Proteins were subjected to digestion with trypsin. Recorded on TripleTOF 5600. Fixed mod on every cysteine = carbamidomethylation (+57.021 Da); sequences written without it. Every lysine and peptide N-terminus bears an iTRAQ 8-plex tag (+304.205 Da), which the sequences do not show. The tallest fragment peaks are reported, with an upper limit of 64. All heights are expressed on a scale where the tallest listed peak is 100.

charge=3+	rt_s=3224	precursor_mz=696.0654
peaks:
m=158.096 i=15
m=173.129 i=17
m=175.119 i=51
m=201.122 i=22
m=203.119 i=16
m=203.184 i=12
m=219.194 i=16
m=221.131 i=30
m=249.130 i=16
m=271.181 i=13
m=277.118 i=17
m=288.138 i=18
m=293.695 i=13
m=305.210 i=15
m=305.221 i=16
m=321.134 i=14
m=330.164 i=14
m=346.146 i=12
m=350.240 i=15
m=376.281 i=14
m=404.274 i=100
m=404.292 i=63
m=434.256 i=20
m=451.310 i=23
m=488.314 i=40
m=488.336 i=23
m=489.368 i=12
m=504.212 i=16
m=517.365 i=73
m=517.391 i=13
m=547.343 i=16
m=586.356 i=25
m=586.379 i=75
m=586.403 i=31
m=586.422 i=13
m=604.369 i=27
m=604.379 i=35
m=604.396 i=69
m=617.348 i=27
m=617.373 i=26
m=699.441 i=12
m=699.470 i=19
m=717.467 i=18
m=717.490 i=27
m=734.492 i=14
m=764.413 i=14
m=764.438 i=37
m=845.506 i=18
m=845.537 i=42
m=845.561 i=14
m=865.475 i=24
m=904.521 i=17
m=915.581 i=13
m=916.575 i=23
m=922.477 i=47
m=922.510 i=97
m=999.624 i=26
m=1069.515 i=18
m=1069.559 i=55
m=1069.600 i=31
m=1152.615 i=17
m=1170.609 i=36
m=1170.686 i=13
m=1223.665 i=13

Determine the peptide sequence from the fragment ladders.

The precursor has m/z 696.0654 and charge 3+, which gives a neutral mass of 2085.174 Da.

For the y series, read from the C-terminus and start from water plus a proton (19.018):
y1 175.119: +156.101 = R
y? 488.314: +313.195 = a gap, left open
y? 617.373: +129.059 = E
y? 764.438: +147.065 = F
y? 865.475: +101.037 = T
y? 922.510: +57.035 = G
y? 1069.559: +147.049 = F
y? 1170.609: +101.050 = T
Remainder from the last y ion to MH+: 915.57 = a gap, left open

In the b series, reading runs from the N-terminus and begins at a proton (1.007):
b1 404.274: +403.267 = V with the terminal +304.21
b2 517.365: +113.091 = L/I
b3 604.396: +87.031 = S
b4 717.490: +113.094 = L/I
b5 845.537: +128.047 = Q
b6 916.575: +71.038 = A

Sequence with mass gaps: VLSLQATFGTFE{313.195}R. I and L are not distinguished.

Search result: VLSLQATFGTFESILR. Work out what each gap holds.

SIL accounts for the 313.195 gap (calc. 313.200).
Whole peptide: calculated 2085.178 Da, measured 2085.174.

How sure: 99%
Peak annotations:
ion	m/z
b1	404.274
y8	922.510
b3-H2O	586.379
b2	517.365
b3	604.396
y9	1069.559
y1	175.119
b5	845.537
y4	488.314
y6	764.438
y10	1170.609
b4	717.490
y5	617.373
b7-H2O	999.624
y7	865.475
b6	916.575
int. LS	201.122
b4-H2O	699.470
int. LS-CO	173.129
int. FE	277.118
y10-H2O	1152.615
y1-NH3	158.096
tag ion	305.210
a1	376.281
int. ESI	330.164
y11-H2O	1223.665
y2-NH3	271.181
a2	489.368